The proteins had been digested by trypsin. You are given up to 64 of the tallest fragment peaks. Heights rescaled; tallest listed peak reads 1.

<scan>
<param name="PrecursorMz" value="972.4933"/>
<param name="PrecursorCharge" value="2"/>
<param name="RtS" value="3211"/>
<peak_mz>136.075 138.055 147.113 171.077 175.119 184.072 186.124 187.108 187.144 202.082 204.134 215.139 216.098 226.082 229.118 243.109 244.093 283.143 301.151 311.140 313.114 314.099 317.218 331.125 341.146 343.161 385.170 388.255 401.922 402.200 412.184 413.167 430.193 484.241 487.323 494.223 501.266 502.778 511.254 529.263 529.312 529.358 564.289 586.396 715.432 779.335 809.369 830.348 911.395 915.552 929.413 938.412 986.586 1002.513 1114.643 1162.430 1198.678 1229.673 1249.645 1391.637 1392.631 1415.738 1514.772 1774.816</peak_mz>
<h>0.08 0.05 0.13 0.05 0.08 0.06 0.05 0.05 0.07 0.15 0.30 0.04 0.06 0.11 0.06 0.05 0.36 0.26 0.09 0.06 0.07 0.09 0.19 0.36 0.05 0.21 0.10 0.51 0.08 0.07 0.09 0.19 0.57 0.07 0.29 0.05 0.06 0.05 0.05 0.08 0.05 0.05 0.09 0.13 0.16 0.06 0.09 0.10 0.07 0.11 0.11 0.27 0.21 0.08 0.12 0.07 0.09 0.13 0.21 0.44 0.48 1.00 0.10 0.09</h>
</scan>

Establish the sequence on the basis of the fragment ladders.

Neutral precursor mass: 1942.972 Da, from m/z 972.4933 at charge 2+.

The y ions, taken from the C-terminus, build up from water plus a proton (19.018):
y1 147.113: +128.095 = K
y2 204.134: +57.021 = G
y3 317.218: +113.084 = L/I
y4 388.255: +71.037 = A
y5 487.323: +99.068 = V
y6 586.396: +99.073 = V
y7 715.432: +129.036 = E
y9 915.552: +200.120 = a gap that fits L/I + S, or T + V (order open)
y10 986.586: +71.034 = A
y11 1114.643: +128.057 = Q
y12 1229.673: +115.030 = D
y(n) 1415.738: +186.065 = a gap that fits W, or A + D, or E + G (order open)
From the last y ion up to MH+: 528.24 = residues not identified by this step

For the b series, read from the N-terminus and start from a proton (1.007):
b2 187.108: +186.101 = a gap that fits S + V (order open)
b3 301.151: +114.043 = N
b4 430.193: +129.042 = E
b5 529.263: +99.070 = V
b(n) 830.348: +301.085 = residues not identified by this step

What the steps support is [gap 186.101]NEV[gap 186.065]DQA[gap 200.120]EVVALGK; they leave the rest open. I and L are not distinguished.

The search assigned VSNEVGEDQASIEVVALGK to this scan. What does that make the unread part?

VS weighs 186.100, for the gap of 186.101.
GE weighs 186.064, for the gap of 186.065.
SI weighs 200.116, for the gap of 200.120.
The peptide's calculated mass is 1942.985 Da.

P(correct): 0.90
Peak annotations: y1 at 147.113, internal SN-H2O at 184.072, y2-H2O at 186.124, b2 at 187.108, internal SN at 202.082, y2 at 204.134, internal NE-CO at 216.098, internal NE-H2O at 226.082, internal EV at 229.118, internal NE at 244.093, b3-H2O at 283.143, b3 at 301.151, internal SNE-H2O at 313.114, y3 at 317.218, internal SNE at 331.125, internal NEV at 343.161, y4 at 388.255, a4 at 402.200, b4-H2O at 412.184, b4-NH3 at 413.167, b4 at 430.193, y5 at 487.323, a5 at 501.266, b5-H2O at 511.254, b5 at 529.263, y6 at 586.396, y7 at 715.432, b8 at 830.348, y9 at 915.552, y10 at 986.586, y11 at 1114.643, y12 at 1229.673, y14 at 1415.738